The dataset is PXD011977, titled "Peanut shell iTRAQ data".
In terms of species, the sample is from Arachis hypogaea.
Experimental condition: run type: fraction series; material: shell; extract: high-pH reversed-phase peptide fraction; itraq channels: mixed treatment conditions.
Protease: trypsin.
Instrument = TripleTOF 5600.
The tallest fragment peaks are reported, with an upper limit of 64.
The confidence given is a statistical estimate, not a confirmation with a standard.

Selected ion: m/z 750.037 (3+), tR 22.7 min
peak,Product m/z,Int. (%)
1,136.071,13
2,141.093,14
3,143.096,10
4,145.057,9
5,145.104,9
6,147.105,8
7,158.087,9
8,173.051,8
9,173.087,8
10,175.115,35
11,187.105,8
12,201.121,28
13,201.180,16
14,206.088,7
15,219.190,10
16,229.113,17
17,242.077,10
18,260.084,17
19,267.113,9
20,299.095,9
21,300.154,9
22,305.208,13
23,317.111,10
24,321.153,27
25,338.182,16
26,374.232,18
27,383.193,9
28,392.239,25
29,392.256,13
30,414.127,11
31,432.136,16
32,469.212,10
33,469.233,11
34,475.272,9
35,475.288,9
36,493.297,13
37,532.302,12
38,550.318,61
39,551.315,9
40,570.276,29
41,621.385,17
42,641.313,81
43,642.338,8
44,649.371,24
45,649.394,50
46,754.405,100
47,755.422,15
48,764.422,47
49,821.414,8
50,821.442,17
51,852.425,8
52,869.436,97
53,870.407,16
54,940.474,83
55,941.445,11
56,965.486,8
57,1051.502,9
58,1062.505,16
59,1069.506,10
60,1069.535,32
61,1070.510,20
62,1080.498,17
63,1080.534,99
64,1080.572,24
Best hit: (itraq8)-STGVDGSGDVEAN(deam)LATMYR
Confidence: confident, 99%
Modifications: an iTRAQ 8-plex tag on the N-terminus and deamidation on N13
Molecular formula: C86[13C]7H150N25[15N]O36S
Calculated monoisotopic mass: 2247.0632 Da
Share of listed intensity explained: 51%
Cleavages seen: 16 of 18
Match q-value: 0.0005
Neutral mass: 2247.089 Da
Stretches of unproven order: S7-G8, Y18-R19
Explained peaks: 317.111 [int. DGSG], 321.153 [y5^2], 338.182 [y2], 392.239 [b1], 469.233 [y3], 475.288 [b2-H2O], 493.297 [b2], 532.302 [b3-H2O], 550.318 [b3], 570.276 [y4], 641.313 [y5], 649.371 [b4], 754.405 [y6], 764.422 [b5], 821.442 [b6], 869.436 [y7], 940.474 [y8], 965.486 [b8], 1051.502 [y9-H2O], 1062.505 [b9-H2O], 1069.506 [y9], 1080.498 [b9]